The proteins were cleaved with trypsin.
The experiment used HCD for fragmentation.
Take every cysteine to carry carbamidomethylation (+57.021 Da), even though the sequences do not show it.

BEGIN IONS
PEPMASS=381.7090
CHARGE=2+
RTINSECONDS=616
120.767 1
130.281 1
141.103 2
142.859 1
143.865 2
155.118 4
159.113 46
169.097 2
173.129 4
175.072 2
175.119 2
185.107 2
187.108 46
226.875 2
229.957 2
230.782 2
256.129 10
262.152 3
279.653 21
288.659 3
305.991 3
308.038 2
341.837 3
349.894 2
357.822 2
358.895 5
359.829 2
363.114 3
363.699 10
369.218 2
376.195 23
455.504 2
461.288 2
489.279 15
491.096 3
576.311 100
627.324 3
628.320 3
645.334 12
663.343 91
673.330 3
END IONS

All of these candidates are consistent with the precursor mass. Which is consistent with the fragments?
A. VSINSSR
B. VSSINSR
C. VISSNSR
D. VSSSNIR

Best fit: B
Matched b and y ions stand at 6 for A, 8 for B, 4 for C and 6 for D.

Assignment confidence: 99%
Labelled peaks: [(175.119, "y1"), (262.152, "y2"), (376.195, "y3"), (489.279, "y4"), (576.311, "y5"), (288.659, "y5^2"), (663.343, "y6"), (187.108, "b2"), (279.653, "y5-H2O^2"), (645.334, "y6-H2O"), (169.097, "b2-H2O"), (256.129, "b3-H2O"), (369.218, "b4-H2O"), (159.113, "a2"), (175.072, "int. SS")]